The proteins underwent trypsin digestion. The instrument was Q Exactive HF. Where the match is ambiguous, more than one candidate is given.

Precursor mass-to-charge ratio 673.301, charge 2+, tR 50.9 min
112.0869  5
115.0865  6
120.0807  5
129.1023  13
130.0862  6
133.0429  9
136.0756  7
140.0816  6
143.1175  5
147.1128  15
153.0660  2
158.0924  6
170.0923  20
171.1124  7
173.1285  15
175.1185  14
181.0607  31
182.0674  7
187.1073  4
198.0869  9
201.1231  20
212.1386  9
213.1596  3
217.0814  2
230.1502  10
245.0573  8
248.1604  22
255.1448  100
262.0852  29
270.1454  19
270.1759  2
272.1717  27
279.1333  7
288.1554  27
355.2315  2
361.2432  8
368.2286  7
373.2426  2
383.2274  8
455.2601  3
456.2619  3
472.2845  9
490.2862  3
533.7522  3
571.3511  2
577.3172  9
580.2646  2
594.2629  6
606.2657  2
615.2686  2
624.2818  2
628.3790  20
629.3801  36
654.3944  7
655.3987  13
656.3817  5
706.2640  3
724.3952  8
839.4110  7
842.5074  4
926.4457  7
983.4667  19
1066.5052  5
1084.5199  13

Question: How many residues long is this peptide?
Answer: Length: 12 residues.

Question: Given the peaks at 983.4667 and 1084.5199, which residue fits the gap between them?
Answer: The residue mass of threonine (T) is 101.0477, which matches the gap of 101.0532.

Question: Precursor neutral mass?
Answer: 1344.587 Da = 2 × (m/z − 1.00728).

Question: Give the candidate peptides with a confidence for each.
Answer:
1. NM(+15.99)TGSDFSEITK [0.99]

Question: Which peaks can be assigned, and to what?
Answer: 120.0807 = imm F, 129.1023 = y1-H2O, 130.0862 = y1-NH3, 147.1128 = y1, 198.0869 = b2-CH4SO, 230.1502 = y2-H2O, 245.0573 = b2-NH3, 248.1604 = y2, 262.0852 = b2, 361.2432 = y3, 490.2862 = y4, 533.7522 = y10-H2O++, 577.3172 = y5, 839.4110 = y7, 926.4457 = y8, 983.4667 = y9, 1066.5052 = y10-H2O, 1084.5199 = y10

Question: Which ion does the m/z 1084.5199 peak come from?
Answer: Peak m/z 1084.5199 -> y10: the last 10 residues (TGSDFSEITK), charge 1+.

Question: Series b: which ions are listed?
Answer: b2.